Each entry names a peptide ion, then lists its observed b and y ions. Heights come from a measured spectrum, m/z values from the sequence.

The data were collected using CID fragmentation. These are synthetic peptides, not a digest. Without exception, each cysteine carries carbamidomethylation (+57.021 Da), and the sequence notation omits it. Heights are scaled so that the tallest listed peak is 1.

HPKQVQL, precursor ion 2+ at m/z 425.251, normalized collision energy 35
235.119  0.33 <b2>
260.160  0.09 <y2>
295.674  0.02 <b5^2>
356.721  0.58 <y6^2>
359.229  0.05 <y3>
359.703  0.74 <b6^2>
487.287  0.02 <y4>
491.272  0.05 <b4>
590.341  0.21 <b5>
615.382  0.23 <y5>
712.435  1.00 <y6>
718.399  0.05 <b6>

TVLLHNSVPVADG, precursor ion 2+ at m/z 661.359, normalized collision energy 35
262.103  0.04 <y3>
383.216  0.15 <b7^2>
458.225  0.79 <y5>
481.277  0.02 <b9^2>
530.811  0.04 <b10^2>
557.293  0.12 <y6>
564.350  0.01 <b5>
566.330  0.15 <b11^2>
610.835  0.02 <y12^2>
623.843  0.22 <b12^2>
644.325  0.03 <y7>
678.393  0.02 <b6>
765.425  0.02 <b7>
864.494  1.00 <b8>
961.547  0.02 <b9>
1060.615  0.17 <b10>
1131.652  0.06 <b11>

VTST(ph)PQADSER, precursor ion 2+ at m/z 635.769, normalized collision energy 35
201.123  0.10 <b2>
304.162  0.03 <y2>
353.162  0.29 <y6^2>
391.194  0.21 <y3>
401.688  0.09 <y7^2>
469.169  0.10 <b4>
492.195  0.03 <y8^2>
506.221  0.21 <y4>
535.711  0.24 <y9^2>
577.258  0.17 <y5>
586.235  0.68 <y10^2>
694.281  0.05 <b6>
705.316  0.05 <y6>
765.318  0.03 <b7>
802.369  1.00 <y7>
880.345  0.08 <b8>
983.383  0.06 <y8>
1070.415  0.25 <y9>
1096.419  0.04 <b10>

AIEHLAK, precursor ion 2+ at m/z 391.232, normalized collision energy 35
147.113  0.08 <y1>
185.128  0.20 <b2>
218.150  0.04 <y2>
299.171  0.05 <y5^2>
314.171  0.48 <b3>
331.234  0.08 <y3>
355.713  0.24 <y6^2>
451.230  0.05 <b4>
468.293  0.19 <y4>
564.314  0.07 <b5>
597.336  1.00 <y5>
635.351  0.18 <b6>
710.420  0.01 <y6>

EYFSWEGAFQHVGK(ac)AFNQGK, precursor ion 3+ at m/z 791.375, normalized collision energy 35
293.113  0.04 <b2>
332.193  0.01 <y3>
417.727  0.02 <y7^2>
440.182  0.03 <b3>
446.236  0.06 <y4>
495.772  0.02 <y9^2>
527.214  0.02 <b4>
564.301  0.10 <y10^2>
593.304  0.14 <y5>
628.331  0.10 <y11^2>
664.341  0.13 <y6>
691.794  0.05 <b11^2>
701.865  0.43 <y12^2>
713.293  0.06 <b5>
737.383  0.17 <y13^2>
741.328  0.03 <b12^2>
765.894  0.56 <y14^2>
769.839  0.19 <b13^2>
830.416  1.00 <y15^2>
834.447  0.03 <y7>
842.336  0.06 <b6>
854.891  0.06 <b14^2>
890.410  0.06 <b15^2>
891.468  0.12 <y8>
899.357  0.02 <b7>
923.455  0.52 <y16^2>
963.944  0.02 <b16^2>
966.971  0.65 <y17^2>
970.394  0.06 <b8>
990.537  0.04 <y9>
1020.966  0.02 <b17^2>
1040.505  0.53 <y18^2>
1084.995  0.02 <b18^2>
1113.506  0.04 <b19^2>
1117.463  0.02 <b9>
1122.037  0.03 <y19^2>
1245.521  0.01 <b10>
1538.670  0.02 <b13>

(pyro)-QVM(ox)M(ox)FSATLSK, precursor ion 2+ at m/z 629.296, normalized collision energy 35
234.145  0.32 <y2>
260.160  0.01 <y5^2>
303.676  0.02 <y6^2>
347.229  0.38 <y3>
358.143  0.48 <b3>
448.277  0.59 <y4>
450.728  0.05 <y8^2>
505.179  0.72 <b4>
519.314  0.40 <y5>
524.246  0.93 <y9^2>
573.780  0.04 <y10^2>
606.346  1.00 <y6>
652.247  0.46 <b5>
739.279  0.21 <b6>
753.414  0.45 <y7>
810.316  0.06 <b7>
900.450  0.37 <y8>
911.364  0.26 <b8>
1024.448  0.05 <b9>
1111.480  0.15 <b10>